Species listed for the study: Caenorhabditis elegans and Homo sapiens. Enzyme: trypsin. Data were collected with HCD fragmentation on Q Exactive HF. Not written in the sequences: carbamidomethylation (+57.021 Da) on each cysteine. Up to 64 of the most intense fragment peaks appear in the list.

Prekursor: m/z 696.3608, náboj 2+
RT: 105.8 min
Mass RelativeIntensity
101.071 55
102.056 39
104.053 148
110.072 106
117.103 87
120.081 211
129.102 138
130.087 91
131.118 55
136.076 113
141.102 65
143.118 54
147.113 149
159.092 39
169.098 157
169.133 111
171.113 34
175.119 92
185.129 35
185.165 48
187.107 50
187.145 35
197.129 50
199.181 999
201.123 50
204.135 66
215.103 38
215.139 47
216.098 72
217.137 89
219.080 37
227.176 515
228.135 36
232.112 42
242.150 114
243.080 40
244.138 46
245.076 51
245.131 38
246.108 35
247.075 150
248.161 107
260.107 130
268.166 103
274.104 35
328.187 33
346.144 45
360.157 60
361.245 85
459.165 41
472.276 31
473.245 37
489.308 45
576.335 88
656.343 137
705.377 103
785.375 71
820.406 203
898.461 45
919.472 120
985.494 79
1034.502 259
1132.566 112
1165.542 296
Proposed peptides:
#1 LLMDVDESQLTK (confidence 99%)
Share of listed intensity explained: 66% | From protein: Splicing factor 3B subunit 1 domain-containing protein (sftb-1, G5EEQ8) | Residues: 496-507 | Stretches of unproven order: none
Annotated peaks: [(147.113, "y1"), (248.161, "y2"), (361.245, "y3"), (489.308, "y4"), (576.335, "y5"), (705.377, "y6"), (820.406, "y7"), (919.472, "y8"), (1034.502, "y9"), (1165.542, "y10"), (227.176, "b2"), (473.245, "b4"), (129.102, "y1-H2O"), (130.087, "y1-NH3"), (472.276, "y4-NH3"), (199.181, "a2"), (187.107, "int. DV-CO"), (187.145, "int. LT-CO"), (197.129, "int. LT-H2O"), (215.103, "int. DV"), (215.139, "int. LT"), (216.098, "int. SQ"), (217.137, "int. LM-CO"), (219.080, "int. MD-CO"), (242.150, "int. QL"), (245.076, "int. DE"), (245.131, "int. LM"), (247.075, "int. MD"), (346.144, "int. MDV"), (360.157, "int. LMD"), (101.071, "imm. Q"), (102.056, "imm. E"), (104.053, "imm. M")]